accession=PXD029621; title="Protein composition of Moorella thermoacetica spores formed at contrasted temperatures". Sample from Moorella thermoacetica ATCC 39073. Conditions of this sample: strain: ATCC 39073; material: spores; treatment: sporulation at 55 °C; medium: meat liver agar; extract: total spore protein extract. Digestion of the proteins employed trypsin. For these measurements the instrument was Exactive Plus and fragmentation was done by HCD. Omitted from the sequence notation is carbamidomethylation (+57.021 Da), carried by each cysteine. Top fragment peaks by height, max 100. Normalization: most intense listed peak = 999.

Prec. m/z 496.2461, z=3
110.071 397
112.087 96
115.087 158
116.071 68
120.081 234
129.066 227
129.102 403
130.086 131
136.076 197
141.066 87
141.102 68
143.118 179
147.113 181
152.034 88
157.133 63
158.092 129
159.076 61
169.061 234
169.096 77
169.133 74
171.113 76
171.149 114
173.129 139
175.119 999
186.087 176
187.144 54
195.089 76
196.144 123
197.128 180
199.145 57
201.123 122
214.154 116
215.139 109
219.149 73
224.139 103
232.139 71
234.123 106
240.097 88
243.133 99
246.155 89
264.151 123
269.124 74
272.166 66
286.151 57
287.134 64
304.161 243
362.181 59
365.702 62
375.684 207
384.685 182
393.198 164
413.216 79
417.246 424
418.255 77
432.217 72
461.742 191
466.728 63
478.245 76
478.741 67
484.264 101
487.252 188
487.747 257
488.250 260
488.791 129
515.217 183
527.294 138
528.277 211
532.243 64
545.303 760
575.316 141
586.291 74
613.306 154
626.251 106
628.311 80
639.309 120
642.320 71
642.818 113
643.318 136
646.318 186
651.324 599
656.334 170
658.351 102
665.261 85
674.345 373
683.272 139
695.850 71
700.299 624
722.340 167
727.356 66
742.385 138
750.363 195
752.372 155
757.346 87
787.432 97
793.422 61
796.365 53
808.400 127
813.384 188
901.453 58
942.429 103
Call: GQGREGDLEQLER
Reliability: 0.99
Could also be: -
Elemental formula: C59H99N21O24; Monoisotopic mass: 1485.7172 Da; Mass error: -0.5 ppm; Intensity explained: 41%; Cleavages seen: 7 of 12; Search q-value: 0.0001; Observed mass: 1485.716 Da; Order taken from the database: G1-Q2, G3-D7
Fragment assignments: 112.087 is Imm-R-NH3, 158.092 is a_2, 169.061 is b_2-NH3, 175.119 is y_1, 186.087 is b_2, 264.151 is y_4-H2O^2+, 286.151 is y_2-H2O, 287.134 is y_2-NH3, 304.161 is y_2, 417.246 is y_3, 527.294 is y_4-H2O, 528.277 is y_4-NH3, 545.303 is y_4, 642.320 is y_11-H2O^2+, 642.818 is y_11-NH3^2+, 643.318 is y_11-NH3^2+ 13C, 651.324 is y_11^2+, 656.334 is y_5-H2O, 674.345 is y_5, 683.272 is b_7-NH3, 700.299 is b_7, 787.432 is y_6, 796.365 is b_8-NH3, 813.384 is b_8, 942.429 is b_9